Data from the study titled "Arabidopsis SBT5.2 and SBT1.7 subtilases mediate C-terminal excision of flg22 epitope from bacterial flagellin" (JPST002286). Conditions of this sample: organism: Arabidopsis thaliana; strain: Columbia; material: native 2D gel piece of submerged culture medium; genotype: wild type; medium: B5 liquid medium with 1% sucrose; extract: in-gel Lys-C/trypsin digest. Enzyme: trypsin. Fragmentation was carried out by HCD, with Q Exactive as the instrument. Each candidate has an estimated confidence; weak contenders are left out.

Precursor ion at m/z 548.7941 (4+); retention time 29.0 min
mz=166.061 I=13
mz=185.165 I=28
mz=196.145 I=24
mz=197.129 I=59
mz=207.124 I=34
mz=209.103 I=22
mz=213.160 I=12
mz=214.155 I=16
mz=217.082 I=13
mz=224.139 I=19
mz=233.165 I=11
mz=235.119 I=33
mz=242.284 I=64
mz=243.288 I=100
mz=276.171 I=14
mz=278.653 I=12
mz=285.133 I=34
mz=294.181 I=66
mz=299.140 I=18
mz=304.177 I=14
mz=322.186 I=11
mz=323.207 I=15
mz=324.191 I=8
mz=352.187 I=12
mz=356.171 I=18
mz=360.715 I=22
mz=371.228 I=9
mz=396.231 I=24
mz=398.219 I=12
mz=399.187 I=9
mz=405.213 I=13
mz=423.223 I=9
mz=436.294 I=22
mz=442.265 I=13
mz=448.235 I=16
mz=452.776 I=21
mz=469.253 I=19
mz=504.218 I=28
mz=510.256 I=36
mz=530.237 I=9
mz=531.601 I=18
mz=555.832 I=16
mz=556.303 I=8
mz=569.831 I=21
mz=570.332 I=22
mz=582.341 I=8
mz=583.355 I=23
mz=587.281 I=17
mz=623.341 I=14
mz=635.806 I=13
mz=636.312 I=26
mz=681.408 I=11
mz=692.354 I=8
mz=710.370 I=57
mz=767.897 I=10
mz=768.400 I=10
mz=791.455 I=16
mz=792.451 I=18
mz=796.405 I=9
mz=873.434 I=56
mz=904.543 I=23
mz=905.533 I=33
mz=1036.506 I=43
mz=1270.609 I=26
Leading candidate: QLVLFHALPHYYSLSEFK (secure, 99%)
Molecular formula: C107H154N24O26
Theoretical neutral mass: 2191.1466 Da
Error: +0.3 ppm
Share of listed intensity explained: 63%
Precursor neutral mass: 2191.147 Da
Annotation:
- 185.165: int. LV-CO
- 207.124: int. PH-CO
- 209.103: int. HA
- 213.160: int. LV
- 214.155: a2
- 217.082: int. SE
- 224.139: b2-H2O
- 235.119: int. PH
- 276.171: y2-H2O
- 285.133: int. FH
- 294.181: y2
- 322.186: int. HAL
- 323.207: b3-H2O
- 324.191: b3-NH3
- 356.171: int. FHA
- 360.715: b6-H2O 2+
- 396.231: b7-H2O 2+
- 398.219: int. LFH
- 405.213: y3-H2O
- 423.223: y3
- 436.294: b4-H2O
- 452.776: b8-H2O 2+
- 469.253: int. LFHA
- 510.256: y4
- 569.831: b10-H2O 2+
- 570.332: b10-H2O 2+ iso1
- 583.355: b5-H2O
- 587.281: y9 2+
- 623.341: y5
- 635.806: y10 2+
- 692.354: y11 2+
- 710.370: y6
- 791.455: b7-H2O
- 796.405: y13 2+
- 873.434: y7
- 904.543: b8-H2O
- 905.533: b8-NH3
- 1036.506: y8
- 1270.609: y10